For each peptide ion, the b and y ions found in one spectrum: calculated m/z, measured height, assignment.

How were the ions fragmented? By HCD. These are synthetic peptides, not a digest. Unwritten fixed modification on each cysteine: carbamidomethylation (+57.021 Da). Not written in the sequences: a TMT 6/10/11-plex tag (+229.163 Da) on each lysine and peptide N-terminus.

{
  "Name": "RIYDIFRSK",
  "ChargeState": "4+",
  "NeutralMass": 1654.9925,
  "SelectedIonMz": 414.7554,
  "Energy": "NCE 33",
  "peak_list": [[193.64, 12, "b1++"], [232.16, 4, "y2++"], [376.28, 37, "y1"], [383.74, 24, "y4++"], [389.23, 100, "b4++"], [398.57, 14, "b7+++"], [427.58, 4, "b8+++"], [440.28, 77, "y5++"], [445.77, 29, "b5++"], [463.31, 34, "y2"], [497.80, 66, "y6++"], [519.30, 20, "b6++"], [579.33, 23, "y7++"], [635.87, 10, "y8++"], [777.45, 3, "b4"]]
}

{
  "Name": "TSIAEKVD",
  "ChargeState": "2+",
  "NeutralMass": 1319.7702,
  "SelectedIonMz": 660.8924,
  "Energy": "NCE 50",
  "peak_list": [[331.22, 54, "b1"], [418.25, 100, "b2"], [531.33, 44, "b3"], [544.84, 1, "b6++"], [590.37, 12, "y3"], [602.37, 34, "b4"], [719.41, 4, "y4"], [731.41, 19, "b5"], [790.45, 7, "y5"], [903.53, 3, "y6"]]
}

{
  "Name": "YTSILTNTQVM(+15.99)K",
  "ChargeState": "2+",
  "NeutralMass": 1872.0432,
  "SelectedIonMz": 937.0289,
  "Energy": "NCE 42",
  "peak_list": [[376.28, 48, "y1"], [393.23, 66, "b1"], [494.28, 49, "b2"], [523.31, 5, "y2"], [581.31, 100, "b3"], [622.38, 3, "y3"], [694.40, 66, "b4"], [807.48, 40, "b5"], [908.53, 17, "b6"], [1022.57, 10, "b7"], [1123.62, 8, "b8"], [1179.66, 1, "y8"], [1251.68, 5, "b9"], [1350.75, 1, "b10"]]
}